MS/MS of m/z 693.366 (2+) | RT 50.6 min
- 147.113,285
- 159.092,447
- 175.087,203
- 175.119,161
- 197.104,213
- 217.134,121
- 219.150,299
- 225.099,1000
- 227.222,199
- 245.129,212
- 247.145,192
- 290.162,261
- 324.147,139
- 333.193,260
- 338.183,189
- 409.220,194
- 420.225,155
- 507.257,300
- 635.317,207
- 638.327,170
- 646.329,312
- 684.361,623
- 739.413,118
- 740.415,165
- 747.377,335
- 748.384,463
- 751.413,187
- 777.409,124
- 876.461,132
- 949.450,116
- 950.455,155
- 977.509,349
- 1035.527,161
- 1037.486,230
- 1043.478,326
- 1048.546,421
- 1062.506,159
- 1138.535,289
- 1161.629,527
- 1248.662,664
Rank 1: HSLATQLQSSWK (0.99)
Modified residues: none | Molecular formula: C61H96N18O19 | Calculated mass: 1384.7099 Da | Share of listed intensity explained: 59% | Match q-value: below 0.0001
Peak assignments: 147.113 = y_1 | 159.092 = imm(W) | 197.104 = a_2 | 225.099 = b_2 | 333.193 = y_2 | 338.183 = b_3 | 409.220 = b_4 | 420.225 = y_3 | 507.257 = y_4 | 635.317 = y_5 | 638.327 = b_6 | 684.361 = precursor-H2O++ | 751.413 = b_7 | 876.461 = y_7 | 977.509 = y_8 | 1035.527 = b_10-H2O | 1048.546 = y_9 | 1161.629 = y_10 | 1248.662 = y_11

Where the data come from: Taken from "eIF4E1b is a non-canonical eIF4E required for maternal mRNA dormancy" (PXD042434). The sample derives from Danio rerio. The study asks how the germline-specific cap-binding protein eIF4E1b stores and represses maternal mRNAs in zebrafish. Interaction partners were identified by anti-GFP immunoprecipitation with mass spectrometry from oocytes and embryos expressing GFP-tagged eIF4E1b or eIF4E1c, with wild-type lysates as bead controls. TMT proteomics of embryo stages and proteomics of mutant gonads were also performed. Digestion was done with trypsin. Fragmentation by HCD.